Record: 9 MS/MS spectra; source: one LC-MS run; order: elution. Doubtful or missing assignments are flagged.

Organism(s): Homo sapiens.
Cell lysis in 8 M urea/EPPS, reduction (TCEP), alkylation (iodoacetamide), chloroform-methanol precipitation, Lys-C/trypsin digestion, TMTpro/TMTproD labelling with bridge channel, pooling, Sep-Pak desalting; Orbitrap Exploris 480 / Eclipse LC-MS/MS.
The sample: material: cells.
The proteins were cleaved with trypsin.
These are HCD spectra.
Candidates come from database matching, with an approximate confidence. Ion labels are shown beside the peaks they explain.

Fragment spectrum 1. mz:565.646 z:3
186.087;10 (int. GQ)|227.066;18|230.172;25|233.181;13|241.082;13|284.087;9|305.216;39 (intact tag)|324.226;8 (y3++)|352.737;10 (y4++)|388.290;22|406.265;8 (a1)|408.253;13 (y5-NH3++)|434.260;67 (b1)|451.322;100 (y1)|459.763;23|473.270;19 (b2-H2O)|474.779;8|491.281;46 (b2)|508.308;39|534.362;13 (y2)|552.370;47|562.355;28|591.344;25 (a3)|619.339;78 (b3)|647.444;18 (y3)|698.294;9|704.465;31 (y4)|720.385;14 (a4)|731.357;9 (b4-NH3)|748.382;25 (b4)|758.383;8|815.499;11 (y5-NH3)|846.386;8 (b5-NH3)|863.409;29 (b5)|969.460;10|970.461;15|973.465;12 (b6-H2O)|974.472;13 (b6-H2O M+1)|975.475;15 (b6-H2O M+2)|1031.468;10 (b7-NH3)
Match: (+304.21)-EGQEDQGLT(-18.01)K(+304.21)
Probability: 0.50
Measured neutral mass: 1693.916 Da

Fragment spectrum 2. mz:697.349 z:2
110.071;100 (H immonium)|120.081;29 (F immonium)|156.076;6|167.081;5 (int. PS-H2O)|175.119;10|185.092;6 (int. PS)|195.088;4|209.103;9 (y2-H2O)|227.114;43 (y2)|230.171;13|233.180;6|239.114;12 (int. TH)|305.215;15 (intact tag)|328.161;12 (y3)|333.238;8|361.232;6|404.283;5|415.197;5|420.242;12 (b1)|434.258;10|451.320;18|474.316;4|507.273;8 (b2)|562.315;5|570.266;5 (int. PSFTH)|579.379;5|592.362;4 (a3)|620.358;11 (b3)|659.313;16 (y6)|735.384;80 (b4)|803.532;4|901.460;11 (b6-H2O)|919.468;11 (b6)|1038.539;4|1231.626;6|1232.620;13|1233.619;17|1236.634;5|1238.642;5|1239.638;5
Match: (+304.21)-DSLDPSFTHA
Probability: 0.99
Measured neutral mass: 1392.683 Da

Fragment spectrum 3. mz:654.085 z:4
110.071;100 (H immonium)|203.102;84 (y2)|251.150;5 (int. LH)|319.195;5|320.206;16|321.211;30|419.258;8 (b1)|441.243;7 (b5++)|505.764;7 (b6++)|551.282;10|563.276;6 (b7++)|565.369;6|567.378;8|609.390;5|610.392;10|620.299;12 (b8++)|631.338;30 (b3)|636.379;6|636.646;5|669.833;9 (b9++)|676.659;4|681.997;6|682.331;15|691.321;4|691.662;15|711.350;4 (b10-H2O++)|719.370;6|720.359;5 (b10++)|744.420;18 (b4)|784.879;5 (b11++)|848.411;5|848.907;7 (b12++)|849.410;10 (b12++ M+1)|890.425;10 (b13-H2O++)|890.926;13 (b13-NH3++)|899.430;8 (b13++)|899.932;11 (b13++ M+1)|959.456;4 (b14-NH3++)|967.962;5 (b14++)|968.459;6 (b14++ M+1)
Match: (+304.21)-NPDLHEDNVTEQTHHIIIPS
Probability: 0.99
Measured neutral mass: 2612.311 Da

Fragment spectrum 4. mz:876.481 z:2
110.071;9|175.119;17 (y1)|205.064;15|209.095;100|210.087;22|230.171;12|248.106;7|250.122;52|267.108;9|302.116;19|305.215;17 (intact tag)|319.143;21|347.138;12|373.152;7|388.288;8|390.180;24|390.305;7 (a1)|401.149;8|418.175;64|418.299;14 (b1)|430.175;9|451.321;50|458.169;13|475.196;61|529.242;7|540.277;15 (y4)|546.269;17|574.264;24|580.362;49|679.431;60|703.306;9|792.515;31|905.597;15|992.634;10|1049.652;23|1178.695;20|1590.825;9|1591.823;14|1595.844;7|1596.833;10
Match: (+304.21)-IINNLQPDTTYR
Probability: 0.50
Measured neutral mass: 1750.947 Da

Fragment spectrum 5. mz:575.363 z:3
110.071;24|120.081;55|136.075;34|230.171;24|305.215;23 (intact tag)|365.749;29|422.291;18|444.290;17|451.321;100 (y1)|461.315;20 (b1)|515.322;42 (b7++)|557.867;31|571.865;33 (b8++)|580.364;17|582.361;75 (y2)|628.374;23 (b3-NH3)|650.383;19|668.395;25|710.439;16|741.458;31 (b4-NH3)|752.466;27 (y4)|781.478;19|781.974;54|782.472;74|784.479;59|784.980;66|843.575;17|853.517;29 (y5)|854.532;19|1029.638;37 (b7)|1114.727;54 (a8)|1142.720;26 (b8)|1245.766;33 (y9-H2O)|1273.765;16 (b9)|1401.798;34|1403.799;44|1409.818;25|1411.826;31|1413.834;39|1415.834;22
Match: (+304.21)-RPSLITGIMK(+304.21)
Probability: 0.99
Measured neutral mass: 1723.067 Da

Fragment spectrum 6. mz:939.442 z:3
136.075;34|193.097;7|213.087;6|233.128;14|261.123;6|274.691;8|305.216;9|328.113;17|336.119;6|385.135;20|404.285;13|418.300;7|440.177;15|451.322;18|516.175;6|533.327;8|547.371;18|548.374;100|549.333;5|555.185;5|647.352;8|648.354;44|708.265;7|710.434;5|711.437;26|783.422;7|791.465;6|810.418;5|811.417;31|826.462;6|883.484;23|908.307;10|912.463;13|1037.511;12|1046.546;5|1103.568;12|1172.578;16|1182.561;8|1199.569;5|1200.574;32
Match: no peptide assigned
Measured neutral mass: 2815.304 Da

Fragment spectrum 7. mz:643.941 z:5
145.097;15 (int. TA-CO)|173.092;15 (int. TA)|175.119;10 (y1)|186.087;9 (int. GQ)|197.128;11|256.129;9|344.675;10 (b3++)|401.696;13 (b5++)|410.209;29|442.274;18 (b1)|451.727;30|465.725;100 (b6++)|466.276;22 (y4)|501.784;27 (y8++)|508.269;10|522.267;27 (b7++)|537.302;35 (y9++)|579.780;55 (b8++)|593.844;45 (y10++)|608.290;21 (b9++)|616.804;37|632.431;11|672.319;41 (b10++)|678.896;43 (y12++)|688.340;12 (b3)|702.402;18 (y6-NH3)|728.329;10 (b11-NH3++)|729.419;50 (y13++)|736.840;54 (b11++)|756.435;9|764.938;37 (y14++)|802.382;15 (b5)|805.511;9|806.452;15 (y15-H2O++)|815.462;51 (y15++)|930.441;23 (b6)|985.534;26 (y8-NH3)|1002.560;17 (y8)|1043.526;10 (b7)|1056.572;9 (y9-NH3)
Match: (+304.21)-HMDGGQIDGQEITATAVLAPWPRPPPR picked at isotope +1
Probability: 0.99
Measured neutral mass: 3214.669 Da (M+1 peak)

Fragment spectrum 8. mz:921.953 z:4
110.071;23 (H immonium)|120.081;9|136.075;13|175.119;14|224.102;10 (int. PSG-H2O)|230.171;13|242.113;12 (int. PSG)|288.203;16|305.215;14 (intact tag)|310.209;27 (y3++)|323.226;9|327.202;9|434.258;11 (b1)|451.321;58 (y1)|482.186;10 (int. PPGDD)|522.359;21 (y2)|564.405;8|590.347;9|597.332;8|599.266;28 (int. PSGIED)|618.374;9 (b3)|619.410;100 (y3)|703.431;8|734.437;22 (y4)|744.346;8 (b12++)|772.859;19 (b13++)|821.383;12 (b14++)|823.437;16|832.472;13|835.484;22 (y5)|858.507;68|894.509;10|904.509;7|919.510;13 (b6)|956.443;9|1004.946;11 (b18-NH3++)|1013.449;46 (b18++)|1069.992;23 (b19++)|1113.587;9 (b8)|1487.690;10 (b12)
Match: (+304.21)-ELASVN(+0.98)GHSGDDGPPGDDLPSGIEDITDPAK(+304.21)
Probability: 0.85
Measured neutral mass: 3683.783 Da

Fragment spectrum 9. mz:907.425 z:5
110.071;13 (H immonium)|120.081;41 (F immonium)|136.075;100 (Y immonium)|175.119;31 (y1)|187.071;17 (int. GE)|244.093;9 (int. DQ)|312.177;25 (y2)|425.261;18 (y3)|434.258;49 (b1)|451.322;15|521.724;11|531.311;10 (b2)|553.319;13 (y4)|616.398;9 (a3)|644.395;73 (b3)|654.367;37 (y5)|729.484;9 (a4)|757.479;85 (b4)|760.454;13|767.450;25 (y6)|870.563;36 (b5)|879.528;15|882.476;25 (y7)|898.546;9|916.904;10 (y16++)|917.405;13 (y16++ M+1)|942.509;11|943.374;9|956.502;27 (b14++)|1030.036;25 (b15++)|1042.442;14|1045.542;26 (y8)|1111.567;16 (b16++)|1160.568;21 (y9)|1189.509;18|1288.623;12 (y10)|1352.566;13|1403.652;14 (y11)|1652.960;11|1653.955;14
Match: (+304.21)-EPLLLPEDDTRDNVFYYGEEGGGEEDQDYDITQLHR picked at isotope +1
Probability: 0.99
Measured neutral mass: 4532.089 Da (M+1 peak)